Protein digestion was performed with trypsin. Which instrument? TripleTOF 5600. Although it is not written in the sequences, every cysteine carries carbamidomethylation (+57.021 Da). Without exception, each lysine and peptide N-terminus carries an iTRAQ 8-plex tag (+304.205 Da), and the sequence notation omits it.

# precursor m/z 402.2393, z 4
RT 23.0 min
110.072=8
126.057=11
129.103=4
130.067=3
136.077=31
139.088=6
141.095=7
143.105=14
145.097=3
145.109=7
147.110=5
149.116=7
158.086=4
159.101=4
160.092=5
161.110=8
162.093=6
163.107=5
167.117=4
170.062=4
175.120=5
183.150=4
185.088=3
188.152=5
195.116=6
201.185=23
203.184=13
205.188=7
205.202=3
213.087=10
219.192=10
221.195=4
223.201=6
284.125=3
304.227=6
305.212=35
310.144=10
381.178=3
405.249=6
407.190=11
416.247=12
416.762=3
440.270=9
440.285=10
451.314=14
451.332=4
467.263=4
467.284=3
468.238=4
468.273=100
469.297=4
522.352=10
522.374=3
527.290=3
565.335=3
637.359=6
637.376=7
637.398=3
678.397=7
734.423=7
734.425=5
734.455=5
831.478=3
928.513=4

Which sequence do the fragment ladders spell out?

The precursor's neutral mass is 1604.928 Da, given m/z 402.2393 and charge 4+.

The y ladder begins at 19.018 (water plus a proton) and is read from the C-terminus:
y1 451.314: +432.296 = K(+304.21)
y2 522.352: +71.038 = A
y3 637.376: +115.024 = D
y4 734.425: +97.049 = P
y5 831.478: +97.053 = P
Remainder from the last y ion to MH+: 774.46 = a stretch of undetermined residues

b-ion series, N-terminus onward, starting at 1.007 (a proton):
b1 468.273: +467.266 = Y with the terminal +304.21
b2 565.335: +97.062 = P

From b 565.335, y 831.478 and the neutral mass: 210.13 = a gap that fits L/I + P (order open)

These steps get as far as YP[gap 210.13]PPDAK, leaving the gaps open.

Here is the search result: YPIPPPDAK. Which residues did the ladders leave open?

The gap of 210.13 is IP, calculated 210.137.
Calculated mass 1604.939 Da; observed 1604.928 Da.

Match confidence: 0.99
Peak identities: 451.31 is y1 | 522.35 is y2 | 637.38 is y3 | 734.43 is y4 | 831.48 is y5 | 416.25 is y5^2+ | 468.27 is b1 | 565.34 is b2 | 678.40 is b3 | 440.29 is a1 | 284.13 is int(PDA) | 405.25 is int(PIPP) | 407.19 is int(PPPD) | 136.08 is Y immonium | 305.21 is cleaved tag